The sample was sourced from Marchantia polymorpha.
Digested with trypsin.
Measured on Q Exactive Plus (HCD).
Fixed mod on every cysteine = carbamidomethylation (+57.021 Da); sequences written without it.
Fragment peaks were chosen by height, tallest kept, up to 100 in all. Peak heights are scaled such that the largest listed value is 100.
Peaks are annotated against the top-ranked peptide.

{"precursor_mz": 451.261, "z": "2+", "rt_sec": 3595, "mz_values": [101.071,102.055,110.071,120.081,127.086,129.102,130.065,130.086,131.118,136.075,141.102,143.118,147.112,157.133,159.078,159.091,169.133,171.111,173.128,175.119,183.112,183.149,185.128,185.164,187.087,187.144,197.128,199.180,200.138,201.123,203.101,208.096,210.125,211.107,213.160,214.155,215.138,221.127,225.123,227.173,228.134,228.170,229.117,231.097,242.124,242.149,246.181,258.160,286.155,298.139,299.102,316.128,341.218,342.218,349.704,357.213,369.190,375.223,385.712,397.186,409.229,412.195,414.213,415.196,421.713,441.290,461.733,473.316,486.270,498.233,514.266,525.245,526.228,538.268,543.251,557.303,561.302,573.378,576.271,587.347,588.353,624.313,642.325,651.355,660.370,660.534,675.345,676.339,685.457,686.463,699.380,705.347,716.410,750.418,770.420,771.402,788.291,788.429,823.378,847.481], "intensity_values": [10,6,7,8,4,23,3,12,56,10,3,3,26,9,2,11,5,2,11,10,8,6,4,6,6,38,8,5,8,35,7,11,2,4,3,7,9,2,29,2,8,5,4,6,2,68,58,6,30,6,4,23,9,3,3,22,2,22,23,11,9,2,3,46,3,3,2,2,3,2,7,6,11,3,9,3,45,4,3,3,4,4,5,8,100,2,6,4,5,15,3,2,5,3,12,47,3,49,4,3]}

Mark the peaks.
{"101.07": "imm(Q)", "102.06": "imm(E)", "129.10": "y1-H2O", "130.09": "y1-NH3", "147.11": "y1", "159.09": "imm(W)", "200.14": "internal QV-CO", "201.12": "internal EV-CO", "211.11": "internal EV-H2O", "214.16": "a2", "225.12": "b2-NH3", "228.13": "internal QV", "228.17": "y2-H2O", "229.12": "internal EV", "242.15": "b2", "246.18": "y2", "258.16": "internal VW-CO", "286.16": "internal VW", "316.13": "internal WE", "341.22": "b3", "357.21": "y3-H2O", "375.22": "y3", "385.71": "y6-H2O^2", "397.19": "internal VWE-H2O", "414.21": "internal QVW", "415.20": "internal VWE", "514.27": "internal VWEV", "543.25": "internal QVWE", "561.30": "y4", "660.37": "y5", "770.42": "y6-H2O", "771.40": "y6-NH3", "788.43": "y6"}

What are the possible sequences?
IQVWEVK
Reliability: 99%
Probably co-isolated: TELYPVIEPHR (3+, m/z 451.91): y1 175.12, b2 231.10, y3 409.23, y4 538.27, y5 651.36, y7 847.48